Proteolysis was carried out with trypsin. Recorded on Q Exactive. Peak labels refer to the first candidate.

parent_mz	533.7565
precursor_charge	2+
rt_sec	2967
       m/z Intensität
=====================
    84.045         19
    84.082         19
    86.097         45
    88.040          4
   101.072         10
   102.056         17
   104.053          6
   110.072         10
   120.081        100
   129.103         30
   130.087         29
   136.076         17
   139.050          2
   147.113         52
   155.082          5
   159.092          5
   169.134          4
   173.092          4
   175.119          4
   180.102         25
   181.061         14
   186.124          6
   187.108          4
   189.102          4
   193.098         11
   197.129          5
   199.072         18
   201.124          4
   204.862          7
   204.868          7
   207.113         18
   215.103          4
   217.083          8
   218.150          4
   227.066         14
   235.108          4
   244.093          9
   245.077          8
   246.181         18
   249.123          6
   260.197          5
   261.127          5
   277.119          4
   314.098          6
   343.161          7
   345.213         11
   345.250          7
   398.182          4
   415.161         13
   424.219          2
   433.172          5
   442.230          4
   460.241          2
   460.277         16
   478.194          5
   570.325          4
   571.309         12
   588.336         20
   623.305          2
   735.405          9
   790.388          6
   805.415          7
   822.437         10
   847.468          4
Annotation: 120.081 imm(F) | 147.113 y1+ | 129.103 y1-H2O+ | 130.087 y1-NH3+ | 588.336 y5+ | 84.045 imm(E-H2O) | 84.082 imm(K-NH3) | 246.181 y2+ | 207.113 internal-SF-CO | 102.056 a1+ | 460.277 y4+ | 227.066 b2-H2O+ | 571.309 y5-NH3+ | 822.437 y7+ | 101.072 imm(Q) | 735.405 y6+ | 244.093 internal-QD | 217.083 a2+ | 245.077 b2+ | 343.161 internal-QDV | 345.250 y3+ | 805.415 y7-NH3+ | 314.098 b3-H2O+ | 478.194 internal-DSFQ | 235.108 internal-SF | 570.325 y5-H2O+ | 442.230 internal-QDVV | 88.040 imm(D) | 215.103 internal-DV | 187.108 internal-DV-CO
Sequence: EDSFQDVVK (prob. 0.99)
PTMs: none | Molecular formula: C46H71N11O18 | Precursor mass error: +0.6 ppm | Intensity explained: 63% | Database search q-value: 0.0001 | Neutral mass: 1065.498 Da | Stretches of unproven order: E1-D2